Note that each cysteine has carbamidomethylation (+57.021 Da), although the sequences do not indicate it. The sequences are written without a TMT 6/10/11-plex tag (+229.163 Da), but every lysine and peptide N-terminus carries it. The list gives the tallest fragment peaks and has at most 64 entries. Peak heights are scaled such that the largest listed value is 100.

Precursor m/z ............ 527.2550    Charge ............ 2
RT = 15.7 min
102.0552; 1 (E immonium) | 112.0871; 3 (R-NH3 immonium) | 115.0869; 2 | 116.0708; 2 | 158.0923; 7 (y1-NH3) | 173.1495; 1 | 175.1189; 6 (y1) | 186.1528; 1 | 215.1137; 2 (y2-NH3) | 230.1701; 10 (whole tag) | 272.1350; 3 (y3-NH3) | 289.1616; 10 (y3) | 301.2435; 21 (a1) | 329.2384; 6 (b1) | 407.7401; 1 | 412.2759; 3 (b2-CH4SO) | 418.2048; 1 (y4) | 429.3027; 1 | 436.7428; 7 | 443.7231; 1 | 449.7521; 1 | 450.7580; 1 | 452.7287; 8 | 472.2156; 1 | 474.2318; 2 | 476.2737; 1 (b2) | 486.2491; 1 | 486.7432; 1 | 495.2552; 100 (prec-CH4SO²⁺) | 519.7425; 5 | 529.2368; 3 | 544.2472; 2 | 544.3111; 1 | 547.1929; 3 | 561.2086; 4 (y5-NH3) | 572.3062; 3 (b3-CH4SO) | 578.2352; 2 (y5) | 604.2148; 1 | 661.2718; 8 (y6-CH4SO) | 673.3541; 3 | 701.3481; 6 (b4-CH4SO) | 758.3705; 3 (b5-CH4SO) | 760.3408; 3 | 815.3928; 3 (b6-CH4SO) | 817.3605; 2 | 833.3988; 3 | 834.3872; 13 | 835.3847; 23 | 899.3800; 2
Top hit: VM[Oxidation]CEGGR - firm, 99%
Chemical formula: C38[13C]4H73N12[15N]O14S2
Theoretical neutral mass: 1052.4946 Da
Cleavages seen: 5 of 6
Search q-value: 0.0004
From protein: Tyrosine-protein phosphatase non-receptor type 6 (Ptpn6, P81718)
Stretches of unproven order: none

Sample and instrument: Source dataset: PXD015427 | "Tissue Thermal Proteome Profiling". Biological source: Rattus norvegicus. The protease here was trypsin. For these measurements the instrument was Q Exactive and fragmentation was done by HCD.